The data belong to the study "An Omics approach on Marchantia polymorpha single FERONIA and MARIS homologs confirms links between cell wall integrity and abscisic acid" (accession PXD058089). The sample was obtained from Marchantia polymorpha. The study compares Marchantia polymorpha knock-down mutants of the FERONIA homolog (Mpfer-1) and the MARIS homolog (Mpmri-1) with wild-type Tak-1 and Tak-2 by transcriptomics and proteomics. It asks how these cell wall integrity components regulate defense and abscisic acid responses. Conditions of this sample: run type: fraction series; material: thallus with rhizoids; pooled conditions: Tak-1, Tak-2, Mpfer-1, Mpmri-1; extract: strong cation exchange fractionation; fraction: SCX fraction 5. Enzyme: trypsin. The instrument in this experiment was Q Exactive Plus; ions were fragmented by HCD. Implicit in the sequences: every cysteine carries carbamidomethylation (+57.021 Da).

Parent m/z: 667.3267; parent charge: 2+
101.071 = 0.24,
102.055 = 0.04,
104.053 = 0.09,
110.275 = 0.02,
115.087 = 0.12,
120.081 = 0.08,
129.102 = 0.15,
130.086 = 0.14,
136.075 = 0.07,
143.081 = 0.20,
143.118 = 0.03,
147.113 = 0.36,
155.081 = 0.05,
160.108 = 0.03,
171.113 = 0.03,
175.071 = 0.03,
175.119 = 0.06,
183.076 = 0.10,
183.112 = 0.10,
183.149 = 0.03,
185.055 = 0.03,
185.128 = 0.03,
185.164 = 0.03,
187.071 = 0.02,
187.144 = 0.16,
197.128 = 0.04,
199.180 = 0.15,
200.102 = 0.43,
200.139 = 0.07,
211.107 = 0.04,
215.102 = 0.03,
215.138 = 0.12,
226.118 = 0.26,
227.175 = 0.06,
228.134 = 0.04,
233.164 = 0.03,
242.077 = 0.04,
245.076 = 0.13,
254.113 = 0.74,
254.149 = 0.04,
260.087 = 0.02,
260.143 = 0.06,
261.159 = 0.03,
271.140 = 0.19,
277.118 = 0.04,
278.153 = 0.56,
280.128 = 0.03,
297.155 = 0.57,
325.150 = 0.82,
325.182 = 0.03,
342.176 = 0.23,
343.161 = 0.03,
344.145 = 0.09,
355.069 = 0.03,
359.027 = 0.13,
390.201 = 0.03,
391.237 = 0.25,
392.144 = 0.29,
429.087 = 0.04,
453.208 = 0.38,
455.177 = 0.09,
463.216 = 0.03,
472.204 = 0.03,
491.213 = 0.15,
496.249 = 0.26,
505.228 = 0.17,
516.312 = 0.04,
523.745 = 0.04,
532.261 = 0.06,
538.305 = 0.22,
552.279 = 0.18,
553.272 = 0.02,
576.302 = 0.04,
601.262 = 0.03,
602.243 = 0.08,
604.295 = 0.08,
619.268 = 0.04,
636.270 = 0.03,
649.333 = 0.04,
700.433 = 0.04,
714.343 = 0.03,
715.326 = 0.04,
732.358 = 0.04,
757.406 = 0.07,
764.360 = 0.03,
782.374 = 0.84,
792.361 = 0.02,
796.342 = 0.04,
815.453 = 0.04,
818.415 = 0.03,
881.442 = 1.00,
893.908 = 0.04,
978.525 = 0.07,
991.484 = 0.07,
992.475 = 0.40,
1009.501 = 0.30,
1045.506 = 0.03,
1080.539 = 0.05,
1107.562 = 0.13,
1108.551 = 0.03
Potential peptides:
1. (-17.03)-QAAAQVDEFIMK: high, 99%
Calculated monoisotopic mass: 1332.6384 Da
Error: +0.3 ppm
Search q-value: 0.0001
Precursor neutral mass: 1332.639 Da
Order taken from the database: Q1-A2, D7-E8
Fragment assignments:
101.071	immonium Q
102.055	immonium E
104.053	immonium M
115.087	internal AA-CO
120.081	immonium F
129.102	y1-H2O
130.086	y1-NH3
143.081	internal AA
147.113	y1
155.081	a2
183.076	b2
200.102	internal AQ
200.139	internal QV-CO
215.102	internal VD
226.118	a3
228.134	internal QV
233.164	internal FI-CO
245.076	internal DE
254.113	b3
260.143	y2-H2O
261.159	internal FI
271.140	internal AAQ
277.118	internal EF
278.153	y2
297.155	a4
325.150	b4
342.176	internal AAAQ
343.161	internal QVD
344.145	internal VDE
390.201	internal EFI
391.237	y3
392.144	internal DEF
453.208	b5
472.204	internal QVDE
491.213	internal VDEF
496.249	y8-H2O²⁺
505.228	internal DEFI
532.261	y9-NH3²⁺
538.305	y4
552.279	b6
649.333	y5-H2O
764.360	y6-H2O
782.374	y6
796.342	b8
881.442	y7
991.484	y8-H2O
992.475	y8-NH3
1009.501	y8
1080.539	y9